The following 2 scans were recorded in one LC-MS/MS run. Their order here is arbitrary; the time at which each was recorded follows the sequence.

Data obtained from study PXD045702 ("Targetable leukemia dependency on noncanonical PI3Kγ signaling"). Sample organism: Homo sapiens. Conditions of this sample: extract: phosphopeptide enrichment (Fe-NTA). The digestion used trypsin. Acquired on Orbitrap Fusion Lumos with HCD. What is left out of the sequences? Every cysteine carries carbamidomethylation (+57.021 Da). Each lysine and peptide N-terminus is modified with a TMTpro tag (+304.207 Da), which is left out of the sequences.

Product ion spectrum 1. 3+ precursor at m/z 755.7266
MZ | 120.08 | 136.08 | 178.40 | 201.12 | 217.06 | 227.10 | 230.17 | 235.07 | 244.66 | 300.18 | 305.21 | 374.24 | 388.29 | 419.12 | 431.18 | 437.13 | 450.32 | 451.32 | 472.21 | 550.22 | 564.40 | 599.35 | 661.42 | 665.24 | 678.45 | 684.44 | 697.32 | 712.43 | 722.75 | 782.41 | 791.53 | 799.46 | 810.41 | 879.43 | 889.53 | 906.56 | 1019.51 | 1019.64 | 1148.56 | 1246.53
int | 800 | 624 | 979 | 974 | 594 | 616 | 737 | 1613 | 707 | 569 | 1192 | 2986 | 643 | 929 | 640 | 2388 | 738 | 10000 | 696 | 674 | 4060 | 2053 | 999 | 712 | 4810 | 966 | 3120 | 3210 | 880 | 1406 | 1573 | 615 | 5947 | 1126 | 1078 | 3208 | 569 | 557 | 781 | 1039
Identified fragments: 451.32: y1; 810.41: b4; 678.45: y3; 564.40: y2; 712.43: b4-H3PO4; 906.56: y5; 697.32: b3; 437.13: int. SM[Oxidation]SD; 599.35: b3-H3PO4; 235.07: int. SM[Oxidation]; 791.53: y4; 782.41: a4; 305.21: whole tag; 879.43: b5-H2O; 889.53: y5-NH3; 1246.53: b8; 661.42: y3-NH3; 201.12: int. IS; 1148.56: b8-H3PO4; 472.21: b1; 431.18: int. SDID; 799.46: b5-H3PO4; 217.06: int. SM[Oxidation]-H2O; 1019.64: y6
Likeliest peptide: S[Phospho]PQISM[Oxidation]SDIDLNLK [very strong]
RT: 105.7 min

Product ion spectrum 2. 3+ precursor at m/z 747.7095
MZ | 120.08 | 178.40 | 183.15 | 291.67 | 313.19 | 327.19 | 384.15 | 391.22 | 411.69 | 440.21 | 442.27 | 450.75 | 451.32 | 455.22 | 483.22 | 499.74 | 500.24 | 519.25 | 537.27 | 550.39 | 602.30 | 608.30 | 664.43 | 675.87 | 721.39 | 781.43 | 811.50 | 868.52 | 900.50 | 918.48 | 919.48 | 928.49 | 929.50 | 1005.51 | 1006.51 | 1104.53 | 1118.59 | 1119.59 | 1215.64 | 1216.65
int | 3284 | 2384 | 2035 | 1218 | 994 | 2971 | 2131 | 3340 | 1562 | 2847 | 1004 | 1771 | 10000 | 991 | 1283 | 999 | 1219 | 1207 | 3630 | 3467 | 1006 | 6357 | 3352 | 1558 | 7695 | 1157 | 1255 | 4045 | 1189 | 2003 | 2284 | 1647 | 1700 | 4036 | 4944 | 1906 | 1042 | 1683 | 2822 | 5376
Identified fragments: 1006.51: y10 iso1; 1005.51: y10; 391.22: b6-H3PO4^2; 120.08: imm F; 327.19: b4-H3PO4^2; 440.21: b6^2; 1215.64: y12; 919.48: y9 iso1; 918.48: y9; 929.50: b7-H3PO4 iso1; 928.49: b7-H3PO4; 411.69: b5^2; 291.67: b3-H3PO4^2; 781.43: b6-H3PO4; 1118.59: y11; 442.27: b1
Likeliest peptide: HAS[Phospho]AAGFPLSGAASWTLGR [very strong]
RT: 93.9 min